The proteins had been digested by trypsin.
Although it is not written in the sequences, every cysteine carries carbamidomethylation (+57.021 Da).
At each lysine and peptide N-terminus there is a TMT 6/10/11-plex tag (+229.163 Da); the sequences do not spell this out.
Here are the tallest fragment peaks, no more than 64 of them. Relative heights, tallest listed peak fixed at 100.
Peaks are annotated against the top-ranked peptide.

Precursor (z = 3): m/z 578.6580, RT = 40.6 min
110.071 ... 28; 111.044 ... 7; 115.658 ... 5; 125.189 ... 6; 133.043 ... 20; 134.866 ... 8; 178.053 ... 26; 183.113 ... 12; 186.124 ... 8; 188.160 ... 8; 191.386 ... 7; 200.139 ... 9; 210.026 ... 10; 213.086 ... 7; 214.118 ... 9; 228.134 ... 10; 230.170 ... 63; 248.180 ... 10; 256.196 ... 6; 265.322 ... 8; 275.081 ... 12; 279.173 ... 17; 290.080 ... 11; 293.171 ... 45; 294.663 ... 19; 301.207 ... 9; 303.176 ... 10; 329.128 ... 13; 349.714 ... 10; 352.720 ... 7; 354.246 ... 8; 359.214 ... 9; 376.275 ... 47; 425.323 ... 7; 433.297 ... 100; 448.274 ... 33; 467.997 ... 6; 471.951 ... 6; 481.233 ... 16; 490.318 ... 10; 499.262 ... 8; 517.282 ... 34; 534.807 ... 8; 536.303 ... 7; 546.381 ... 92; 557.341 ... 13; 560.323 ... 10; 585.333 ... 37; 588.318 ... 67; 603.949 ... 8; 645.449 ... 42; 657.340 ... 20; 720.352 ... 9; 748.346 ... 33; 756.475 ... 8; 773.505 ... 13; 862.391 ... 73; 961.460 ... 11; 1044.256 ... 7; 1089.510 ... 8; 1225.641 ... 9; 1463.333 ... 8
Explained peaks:
y1 +K: 376.275
y2 +G: 433.297
y3 +I: 546.381
y4 +V: 645.449
y5 +Q: 773.505
b1 +E: 359.214
b3 +TG: 517.282
b4 +A: 588.318
b5 +C: 748.346
b6 +N: 862.391
b7 +V: 961.460
b8 +Q: 1089.510
y5-NH3: 756.475
a4: 560.323
a5: 720.352
int NV-CO: 186.124
int VQ-CO: 200.139
int NV: 214.118
int VQ: 228.134
int CN: 275.081
imm. C(cam): 133.043
tag ion: 230.170
Putative IDs:
#1 ETGACNVQVIGK: 99%
Theoretical neutral mass: 1732.9548 Da
Explained intensity: 58%
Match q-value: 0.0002
Residues the ladder does not order: T2-G3